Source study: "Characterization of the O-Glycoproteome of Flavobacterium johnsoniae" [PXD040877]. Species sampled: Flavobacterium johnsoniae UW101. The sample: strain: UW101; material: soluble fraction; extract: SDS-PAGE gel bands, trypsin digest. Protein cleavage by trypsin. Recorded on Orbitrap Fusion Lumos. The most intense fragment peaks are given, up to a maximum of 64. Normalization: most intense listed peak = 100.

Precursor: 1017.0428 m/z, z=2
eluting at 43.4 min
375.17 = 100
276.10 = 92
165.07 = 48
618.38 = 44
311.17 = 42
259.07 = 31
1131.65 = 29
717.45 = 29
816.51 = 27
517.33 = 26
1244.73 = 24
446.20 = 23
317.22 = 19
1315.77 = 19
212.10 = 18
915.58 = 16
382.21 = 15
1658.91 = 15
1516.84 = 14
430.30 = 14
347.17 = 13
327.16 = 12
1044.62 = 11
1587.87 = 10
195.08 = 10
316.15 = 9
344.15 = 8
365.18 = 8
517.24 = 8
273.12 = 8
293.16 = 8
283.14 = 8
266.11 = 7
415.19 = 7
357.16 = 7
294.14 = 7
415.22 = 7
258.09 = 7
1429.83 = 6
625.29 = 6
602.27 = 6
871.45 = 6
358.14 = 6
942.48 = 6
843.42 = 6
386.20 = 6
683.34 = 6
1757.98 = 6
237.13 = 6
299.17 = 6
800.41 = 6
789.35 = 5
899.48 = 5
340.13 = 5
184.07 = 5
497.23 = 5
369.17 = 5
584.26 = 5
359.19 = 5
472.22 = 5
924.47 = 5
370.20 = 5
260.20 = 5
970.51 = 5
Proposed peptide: M[Oxidation]QVAASNALSEVVVTSLGIK
P(correct): 0.99
Other candidates: n/a
Formula: C87H153N23O30S; Mass error: -8.1 ppm; Intensity explained: 78%; Bond coverage: 17 of 19; Source protein: SusC-like TonB-dependent receptor (Fjoh_4559, A5FB67); Location: 92-111
Labelled peaks: {"b3": 375.17, "b2": 276.10, "y6": 618.38, "b3-64": 311.17, "b2-17": 259.07, "y11": 1131.65, "y7": 717.45, "y8": 816.51, "y5": 517.33, "y12": 1244.73, "b4": 446.20, "y3": 317.22, "y13": 1315.77, "b2-64": 212.10, "y9": 915.58, "b4-64": 382.21, "y17": 1658.91, "y15": 1516.84, "y4": 430.30, "a3": 347.17, "y10": 1044.62, "y16": 1587.87, "internal-SEV": 316.15, "internal-AASN": 344.15, "b5": 517.24, "internal-ASN": 273.12, "b3-18": 357.16, "internal-SEVV": 415.22, "b2-18": 258.09, "y14": 1429.83, "b3-17": 358.14, "internal-SNAL": 386.20, "y18": 1757.98, "internal-QVA": 299.17, "b8": 789.35, "internal-TSLG": 359.19, "internal-QVAA": 370.20, "y2": 260.20}